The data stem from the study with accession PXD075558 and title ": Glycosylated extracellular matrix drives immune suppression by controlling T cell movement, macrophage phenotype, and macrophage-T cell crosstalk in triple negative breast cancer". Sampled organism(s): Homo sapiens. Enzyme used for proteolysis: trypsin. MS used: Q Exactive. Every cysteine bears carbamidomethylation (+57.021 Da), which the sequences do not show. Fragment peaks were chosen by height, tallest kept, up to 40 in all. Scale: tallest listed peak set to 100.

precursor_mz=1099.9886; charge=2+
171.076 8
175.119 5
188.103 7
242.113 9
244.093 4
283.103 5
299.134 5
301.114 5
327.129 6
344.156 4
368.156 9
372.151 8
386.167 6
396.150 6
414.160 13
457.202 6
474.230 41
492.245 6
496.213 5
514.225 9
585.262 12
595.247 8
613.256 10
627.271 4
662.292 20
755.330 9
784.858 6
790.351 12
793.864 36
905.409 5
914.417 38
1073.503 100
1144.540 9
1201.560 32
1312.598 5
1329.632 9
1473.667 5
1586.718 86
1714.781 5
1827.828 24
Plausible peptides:
1. GDAGAP(+15.99)GAP(+15.99)GSQGAP(+15.99)GLQGMP(+15.99)GER (more likely than not)
Observed mass: 2197.963 Da
Fragment assignments: {"y10": 1073.503, "y16": 1586.718, "y4": 474.230, "y19^2": 914.417, "y16^2": 793.864, "y12": 1201.560, "y19": 1827.828, "y6": 662.292, "y7": 790.351, "a8": 585.262, "b8": 613.256, "y11": 1144.540, "internal-P(+15.99)GSQGA": 514.225, "internal-GAP(+15.99)": 242.113, "b8-18": 595.247, "internal-P(+15.99)G": 171.076, "b5": 372.151, "internal-P(+15.99)GSQ": 386.167, "y4-17": 457.202, "y16-18^2": 784.858, "y1": 175.119, "y19-18^2": 905.409, "internal-GAP(+15.99)G": 299.134, "y18": 1714.781, "y13-17": 1312.598, "y15": 1473.667, "b4": 301.114, "b4-18": 283.103, "b3": 244.093, "y3-17": 344.156}